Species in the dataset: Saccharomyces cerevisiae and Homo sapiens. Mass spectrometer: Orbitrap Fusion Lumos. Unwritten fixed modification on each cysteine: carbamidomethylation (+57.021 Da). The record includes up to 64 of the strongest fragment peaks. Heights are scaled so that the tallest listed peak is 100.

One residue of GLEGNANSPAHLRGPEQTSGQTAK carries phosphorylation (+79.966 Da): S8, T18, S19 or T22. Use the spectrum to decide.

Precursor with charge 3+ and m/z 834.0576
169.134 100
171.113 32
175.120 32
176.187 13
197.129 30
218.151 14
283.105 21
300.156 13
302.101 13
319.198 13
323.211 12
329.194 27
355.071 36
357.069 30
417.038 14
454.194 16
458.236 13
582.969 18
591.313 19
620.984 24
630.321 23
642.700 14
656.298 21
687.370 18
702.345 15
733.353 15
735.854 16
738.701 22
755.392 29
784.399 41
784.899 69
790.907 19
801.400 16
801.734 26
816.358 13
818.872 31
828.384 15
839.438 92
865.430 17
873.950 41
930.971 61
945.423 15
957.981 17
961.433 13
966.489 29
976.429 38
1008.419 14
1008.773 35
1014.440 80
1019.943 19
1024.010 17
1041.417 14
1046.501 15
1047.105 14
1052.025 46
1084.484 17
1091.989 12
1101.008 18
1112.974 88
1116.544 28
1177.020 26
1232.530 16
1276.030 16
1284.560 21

On the basis of y12++ at 630.321, y14++ at 755.392 and y16++ at 839.438, the site that fits is S8, not T18. y12++ at 630.321, y14++ at 755.392 and y16++ at 839.438 will fit S8 but will not fit S19. Compatible with y12++ at 630.321, y14++ at 755.392 and y16++ at 839.438: S8. Not compatible: T22. The location is S8: GLEGNANS[+79.9663]PAHLRGPEQTSGQTAK.

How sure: confident, 99%
Matched peaks: 171.11 is b2, 218.15 is y2, 300.16 is b3, 319.20 is y3, 454.19 is b5-NH3, 591.31 is y6, 630.32 is y12++, 656.30 is b7, 755.39 is y14++, 790.91 is y15++, 801.40 is precursor-H3PO4+++, 801.73 is precursor-H3PO4+++ 13C, 828.38 is precursor-NH3+++, 839.44 is y16++, 873.95 is y17-H3PO4++, 930.97 is y18-H3PO4++, 966.49 is y19-H3PO4++, 1046.50 is y10, 1052.03 is y21-H3PO4++, 1101.01 is y21++, 1116.54 is y22-H3PO4++